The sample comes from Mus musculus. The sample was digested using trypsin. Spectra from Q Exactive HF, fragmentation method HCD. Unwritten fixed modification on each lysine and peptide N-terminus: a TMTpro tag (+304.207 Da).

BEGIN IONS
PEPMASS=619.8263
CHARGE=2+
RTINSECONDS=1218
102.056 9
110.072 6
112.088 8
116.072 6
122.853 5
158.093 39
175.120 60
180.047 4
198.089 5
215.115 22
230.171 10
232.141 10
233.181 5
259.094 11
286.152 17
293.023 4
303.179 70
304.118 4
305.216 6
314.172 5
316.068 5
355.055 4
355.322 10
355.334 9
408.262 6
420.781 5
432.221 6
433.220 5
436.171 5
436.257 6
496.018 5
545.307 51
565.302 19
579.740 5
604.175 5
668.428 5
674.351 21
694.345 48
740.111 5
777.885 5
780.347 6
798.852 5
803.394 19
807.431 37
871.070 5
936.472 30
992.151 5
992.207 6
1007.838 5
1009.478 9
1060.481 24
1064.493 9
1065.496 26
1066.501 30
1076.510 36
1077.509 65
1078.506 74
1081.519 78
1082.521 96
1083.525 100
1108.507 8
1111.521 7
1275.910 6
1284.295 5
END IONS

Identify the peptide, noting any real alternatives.
1. MEELEAGR 99%

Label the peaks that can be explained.
175.120 y1 | 232.141 y2 | 303.179 y3 | 432.221 y4 | 545.307 y5 | 674.351 y6 | 803.394 y7 | 436.257 b1 | 565.302 b2 | 694.345 b3 | 807.431 b4 | 936.472 b5 | 158.093 y1-NH3 | 215.115 y2-NH3 | 286.152 y3-NH3 | 408.262 a1 | 314.172 int LEA | 102.056 immonium E | 112.088 immonium R-NH3 | 305.216 whole tag

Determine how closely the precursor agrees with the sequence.
The error is +6.7 ppm relative to the theoretical m/z of 619.8221.

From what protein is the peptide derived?
Galactokinase (Galk1, Q9R0N0), residues 260 to 267.

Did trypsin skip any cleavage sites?
No, none.